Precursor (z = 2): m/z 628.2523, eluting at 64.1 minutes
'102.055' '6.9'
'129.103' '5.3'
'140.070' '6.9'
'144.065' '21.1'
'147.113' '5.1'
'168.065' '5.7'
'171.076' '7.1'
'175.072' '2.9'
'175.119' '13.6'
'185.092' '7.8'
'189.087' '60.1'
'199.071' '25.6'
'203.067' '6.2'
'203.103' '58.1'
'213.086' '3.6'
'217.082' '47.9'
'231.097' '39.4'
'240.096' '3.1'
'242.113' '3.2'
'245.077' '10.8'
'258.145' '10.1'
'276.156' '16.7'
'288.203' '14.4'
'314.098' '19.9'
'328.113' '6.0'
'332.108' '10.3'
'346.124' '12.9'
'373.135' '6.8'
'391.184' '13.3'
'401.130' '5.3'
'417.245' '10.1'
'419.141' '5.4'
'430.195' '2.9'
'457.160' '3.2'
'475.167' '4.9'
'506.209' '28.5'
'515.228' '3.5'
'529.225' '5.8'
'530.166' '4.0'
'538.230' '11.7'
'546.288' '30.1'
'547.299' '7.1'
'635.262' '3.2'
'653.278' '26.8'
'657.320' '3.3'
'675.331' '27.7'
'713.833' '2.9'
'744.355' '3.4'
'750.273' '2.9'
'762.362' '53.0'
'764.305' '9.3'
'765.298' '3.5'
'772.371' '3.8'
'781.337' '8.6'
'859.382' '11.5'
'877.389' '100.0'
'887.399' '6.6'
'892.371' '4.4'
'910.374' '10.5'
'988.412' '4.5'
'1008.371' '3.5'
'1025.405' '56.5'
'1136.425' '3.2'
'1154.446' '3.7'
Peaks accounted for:
| m/z | ion |
|---|---|
| 147.113 | y1 |
| 276.156 | y2 |
| 391.184 | y3 |
| 506.209 | y4 |
| 653.278 | y5 |
| 781.337 | y6 |
| 910.374 | y7 |
| 1025.405 | y8 |
| 1154.446 | y9 |
| 231.097 | b2 |
| 346.124 | b3 |
| 475.167 | b4 |
| 129.103 | y1-H2O |
| 258.145 | y2-H2O |
| 635.262 | y5-H2O |
| 764.305 | y6-NH3 |
| 892.371 | y7-H2O |
| 1008.371 | y8-NH3 |
| 213.086 | b2-H2O |
| 328.113 | b3-H2O |
| 457.160 | b4-H2O |
| 203.103 | a2 |
| 373.135 | int DEQ |
| 102.055 | imm. E |
Assignment: TEDEQFN(deam)DEK
Confidence: confident, 99%
Modifications: deamidation on N7
Chemical formula: C51H74N12O25
Error: +1.0 ppm
Share of listed intensity explained: 38%
Backbone bonds with an ion: 9 of 9
Neutral mass: 1254.490 Da
Residues the ladder does not order: none

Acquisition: Sample source (organism): Homo sapiens. Recorded for this sample: material: FFPE prostate tissue; extract: whole cell protein extract; method: super-SILAC spike-in, SAX fractionation, Q Exactive. Digestion protease: trypsin. The fragments were produced by HCD.